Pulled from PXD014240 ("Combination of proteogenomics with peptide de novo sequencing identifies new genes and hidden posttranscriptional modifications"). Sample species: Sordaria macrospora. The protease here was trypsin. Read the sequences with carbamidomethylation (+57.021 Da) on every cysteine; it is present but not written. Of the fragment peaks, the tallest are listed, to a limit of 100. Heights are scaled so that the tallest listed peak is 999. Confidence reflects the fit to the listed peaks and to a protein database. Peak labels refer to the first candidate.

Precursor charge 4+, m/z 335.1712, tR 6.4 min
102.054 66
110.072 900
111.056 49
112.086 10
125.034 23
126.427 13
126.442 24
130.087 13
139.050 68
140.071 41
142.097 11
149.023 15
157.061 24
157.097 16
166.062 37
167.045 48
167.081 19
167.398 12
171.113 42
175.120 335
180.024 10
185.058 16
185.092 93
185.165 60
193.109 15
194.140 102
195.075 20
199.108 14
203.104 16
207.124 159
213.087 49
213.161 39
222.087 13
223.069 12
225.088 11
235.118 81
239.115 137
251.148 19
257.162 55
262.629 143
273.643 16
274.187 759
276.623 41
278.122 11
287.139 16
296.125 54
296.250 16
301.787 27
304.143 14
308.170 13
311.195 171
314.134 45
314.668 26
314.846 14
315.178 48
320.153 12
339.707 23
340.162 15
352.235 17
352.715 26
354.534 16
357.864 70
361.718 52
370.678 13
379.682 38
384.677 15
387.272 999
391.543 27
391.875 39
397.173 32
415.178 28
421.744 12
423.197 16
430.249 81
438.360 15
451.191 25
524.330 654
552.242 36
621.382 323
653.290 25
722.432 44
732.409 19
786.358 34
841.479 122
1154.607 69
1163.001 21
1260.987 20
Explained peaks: 102.05 is immonium E | 110.07 is immonium H | 112.09 is immonium R-NH3 | 171.11 is internal TP-CO | 175.12 is y1 | 185.09 is internal TT-H2O | 185.17 is internal LV-CO | 194.14 is y3^2+ | 199.11 is internal TP | 203.10 is internal TT | 207.12 is internal PH-CO | 213.09 is b2-CH4SO | 213.16 is internal LV | 235.12 is internal PH | 239.12 is internal TH | 251.15 is internal HL | 257.16 is y2-NH3 | 274.19 is y2 | 311.20 is y5^2+ | 314.13 is b3-CH4SO | 340.16 is internal TTH | 352.72 is y6-H2O^2+ | 354.53 is y9^3+ | 361.72 is y6^2+ | 387.27 is y3 | 430.25 is y7^2+ | 524.33 is y4 | 552.24 is b5-CH4SO | 621.38 is y5 | 653.29 is b6-CH4SO | 722.43 is y6 | 841.48 is y7-H2O
Best candidate: M(ox)ETTHTPHLVR
Confidence in the match: 0.99
Also possible: -
Modified residues: oxidation on M1; Error: -0.1 ppm; Share of listed intensity explained: 79%; Bond coverage: 8 of 10; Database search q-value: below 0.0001; Taxon: Sordaria macrospora; Precursor neutral mass: 1336.656 Da; Order taken from the database: M1-E2